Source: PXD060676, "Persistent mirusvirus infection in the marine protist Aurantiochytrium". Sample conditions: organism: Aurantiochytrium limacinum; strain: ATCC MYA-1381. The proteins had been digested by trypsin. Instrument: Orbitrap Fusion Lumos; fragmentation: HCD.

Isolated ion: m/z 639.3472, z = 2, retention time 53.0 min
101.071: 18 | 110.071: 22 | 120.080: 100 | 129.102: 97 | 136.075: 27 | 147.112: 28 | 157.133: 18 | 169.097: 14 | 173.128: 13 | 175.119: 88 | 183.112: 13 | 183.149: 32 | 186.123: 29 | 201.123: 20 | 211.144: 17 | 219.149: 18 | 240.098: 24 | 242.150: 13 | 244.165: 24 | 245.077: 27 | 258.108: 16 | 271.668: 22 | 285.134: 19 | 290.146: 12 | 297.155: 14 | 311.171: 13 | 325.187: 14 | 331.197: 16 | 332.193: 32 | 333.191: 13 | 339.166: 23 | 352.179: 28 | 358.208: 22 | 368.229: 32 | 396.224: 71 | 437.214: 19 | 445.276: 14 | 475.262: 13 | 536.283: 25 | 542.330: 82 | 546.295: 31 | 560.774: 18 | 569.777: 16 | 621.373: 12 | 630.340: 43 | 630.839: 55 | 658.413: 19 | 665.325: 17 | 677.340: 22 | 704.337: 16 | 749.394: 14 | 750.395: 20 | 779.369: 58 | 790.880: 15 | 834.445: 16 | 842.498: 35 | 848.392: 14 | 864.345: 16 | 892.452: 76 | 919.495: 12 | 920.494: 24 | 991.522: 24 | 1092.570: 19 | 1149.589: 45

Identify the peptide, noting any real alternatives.
1. KGTVLNEVFDR 0.99

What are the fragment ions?
* 120.080 = imm. F
* 175.119 = y_1
* 892.452 = y_7
* 779.369 = y_6
* 630.839 = prec-NH3 2+
* 1149.589 = y_10
* 630.340 = prec-H2O 2+
* 368.229 = b_4-H2O
* 186.123 = b_2
* 536.283 = y_4
* 991.522 = y_8
* 437.214 = y_3
* 1092.570 = y_9
* 665.325 = y_5
* 169.097 = b_2-NH3
* 290.146 = y_2

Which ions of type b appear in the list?
b2.

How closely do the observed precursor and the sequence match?
The theoretical m/z is 639.3461, which gives an error of +1.8 ppm.

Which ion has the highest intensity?
The ion at m/z 120.080 is imm. F, corresponding to the immonium ion of phenylalanine.

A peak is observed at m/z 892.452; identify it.
The peak at m/z 892.452 belongs to y_7, i.e. the last 7 residues (LNEVFDR), charge 1+.